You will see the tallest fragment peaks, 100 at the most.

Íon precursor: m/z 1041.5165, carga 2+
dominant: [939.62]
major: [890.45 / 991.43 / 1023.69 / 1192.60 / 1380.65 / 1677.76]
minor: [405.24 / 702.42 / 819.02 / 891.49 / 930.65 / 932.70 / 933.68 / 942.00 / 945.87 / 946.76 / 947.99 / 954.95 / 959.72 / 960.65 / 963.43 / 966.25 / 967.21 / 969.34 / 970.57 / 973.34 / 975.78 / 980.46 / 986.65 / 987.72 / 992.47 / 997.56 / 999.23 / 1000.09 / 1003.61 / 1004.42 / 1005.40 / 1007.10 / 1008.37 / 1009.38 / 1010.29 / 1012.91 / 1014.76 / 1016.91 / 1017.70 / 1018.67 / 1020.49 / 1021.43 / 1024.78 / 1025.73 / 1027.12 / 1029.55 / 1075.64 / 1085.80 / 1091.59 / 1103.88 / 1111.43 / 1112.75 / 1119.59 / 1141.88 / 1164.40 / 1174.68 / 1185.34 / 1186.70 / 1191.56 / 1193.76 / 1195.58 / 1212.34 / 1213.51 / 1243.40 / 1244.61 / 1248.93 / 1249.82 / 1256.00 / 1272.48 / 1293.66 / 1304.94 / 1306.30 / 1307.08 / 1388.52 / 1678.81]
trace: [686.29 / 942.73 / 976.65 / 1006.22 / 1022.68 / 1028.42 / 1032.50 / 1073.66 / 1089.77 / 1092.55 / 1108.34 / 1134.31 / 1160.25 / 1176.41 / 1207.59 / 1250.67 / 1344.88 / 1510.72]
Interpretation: GLAYPSISSSGATPVFDNIW (prob. 90%)
Mods: none; Calculated mass: 2081.0106 Da; Precursor mass error: +3.8 ppm; Matched intensity: 29%; Observed mass: 2081.018 Da
Matched peaks:
| m/z | ion |
|---|---|
| 405.24 | b4 |
| 702.42 | b7 |
| 890.45 | y7 |
| 891.49 | y7+i |
| 963.43 | b10 |
| 991.43 | y8 |
| 992.47 | y8+i |
| 1020.49 | b11 |
| 1032.50 | precursor-H2O^2 |
| 1091.59 | b12 |
| 1092.55 | b12+i |
| 1119.59 | y10 |
| 1192.60 | b13 |
| 1193.76 | b13+i |
| 1293.66 | y12 |
| 1380.65 | y13 |
| 1677.76 | y16 |
| 1678.81 | y16+i |

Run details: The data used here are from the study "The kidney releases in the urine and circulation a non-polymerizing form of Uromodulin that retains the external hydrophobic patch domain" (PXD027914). The sample was taken from Homo sapiens. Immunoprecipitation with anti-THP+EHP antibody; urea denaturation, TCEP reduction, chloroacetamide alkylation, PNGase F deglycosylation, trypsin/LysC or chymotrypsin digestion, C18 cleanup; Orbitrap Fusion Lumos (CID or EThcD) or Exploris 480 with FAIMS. Recorded for this sample: method: Orbitrap Fusion Lumos, chymotrypsin digest, CID. The digest was prepared with chymotrypsin. Fragmentation = CID. Fragment masses are of low resolution, good to about 0.5 m/z.